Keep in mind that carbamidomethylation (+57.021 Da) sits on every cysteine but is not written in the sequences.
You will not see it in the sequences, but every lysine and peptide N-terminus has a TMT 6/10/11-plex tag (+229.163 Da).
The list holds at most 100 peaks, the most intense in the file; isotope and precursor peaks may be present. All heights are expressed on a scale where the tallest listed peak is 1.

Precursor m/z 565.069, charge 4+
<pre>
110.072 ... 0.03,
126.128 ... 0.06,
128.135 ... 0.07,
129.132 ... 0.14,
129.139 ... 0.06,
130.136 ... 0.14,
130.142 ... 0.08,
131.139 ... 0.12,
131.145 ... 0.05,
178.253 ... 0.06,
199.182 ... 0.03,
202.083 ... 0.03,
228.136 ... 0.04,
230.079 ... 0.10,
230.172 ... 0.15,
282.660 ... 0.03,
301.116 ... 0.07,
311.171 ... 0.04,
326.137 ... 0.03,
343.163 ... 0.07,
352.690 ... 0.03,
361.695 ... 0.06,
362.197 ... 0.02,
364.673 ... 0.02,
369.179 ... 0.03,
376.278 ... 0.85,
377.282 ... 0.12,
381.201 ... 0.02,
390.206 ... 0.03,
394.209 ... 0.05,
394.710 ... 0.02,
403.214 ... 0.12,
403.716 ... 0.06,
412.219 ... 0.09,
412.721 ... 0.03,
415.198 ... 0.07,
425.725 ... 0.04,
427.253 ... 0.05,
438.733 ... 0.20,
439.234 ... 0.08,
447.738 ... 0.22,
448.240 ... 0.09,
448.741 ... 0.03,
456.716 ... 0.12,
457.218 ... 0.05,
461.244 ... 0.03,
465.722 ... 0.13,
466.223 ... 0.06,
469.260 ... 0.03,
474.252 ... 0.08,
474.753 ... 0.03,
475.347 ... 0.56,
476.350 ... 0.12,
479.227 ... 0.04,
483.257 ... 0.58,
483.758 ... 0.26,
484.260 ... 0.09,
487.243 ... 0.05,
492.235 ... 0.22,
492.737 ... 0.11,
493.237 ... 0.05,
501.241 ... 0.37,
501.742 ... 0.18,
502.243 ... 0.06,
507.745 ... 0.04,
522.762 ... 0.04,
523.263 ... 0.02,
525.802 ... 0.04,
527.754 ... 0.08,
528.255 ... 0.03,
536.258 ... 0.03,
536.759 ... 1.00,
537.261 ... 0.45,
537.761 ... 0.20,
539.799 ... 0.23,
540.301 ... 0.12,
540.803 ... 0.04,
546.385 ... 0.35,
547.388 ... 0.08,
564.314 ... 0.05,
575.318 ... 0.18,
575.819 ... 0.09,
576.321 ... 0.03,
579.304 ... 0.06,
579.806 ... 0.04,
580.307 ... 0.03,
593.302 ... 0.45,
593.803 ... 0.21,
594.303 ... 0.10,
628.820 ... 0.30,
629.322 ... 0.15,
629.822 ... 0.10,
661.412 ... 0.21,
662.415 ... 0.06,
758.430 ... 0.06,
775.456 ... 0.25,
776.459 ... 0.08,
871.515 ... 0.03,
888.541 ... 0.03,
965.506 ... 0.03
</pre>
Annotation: none made
Ranking: not identified
Neutral mass: 2256.247 Da

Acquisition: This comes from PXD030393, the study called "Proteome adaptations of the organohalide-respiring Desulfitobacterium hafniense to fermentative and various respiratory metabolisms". The sample originates from Desulfitobacterium hafniense DCB-2. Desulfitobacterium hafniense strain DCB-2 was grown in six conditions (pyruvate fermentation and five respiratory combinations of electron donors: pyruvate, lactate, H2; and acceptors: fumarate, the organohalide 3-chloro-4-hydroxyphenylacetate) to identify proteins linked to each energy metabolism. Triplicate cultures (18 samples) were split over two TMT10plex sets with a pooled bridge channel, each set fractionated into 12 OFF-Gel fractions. Experimental condition: strain: DCB-2; material: cells; extract: OFF-Gel peptide fraction; fraction: 09. The sample was digested using trypsin. Instrument = Orbitrap Fusion Lumos; fragmentation = HCD.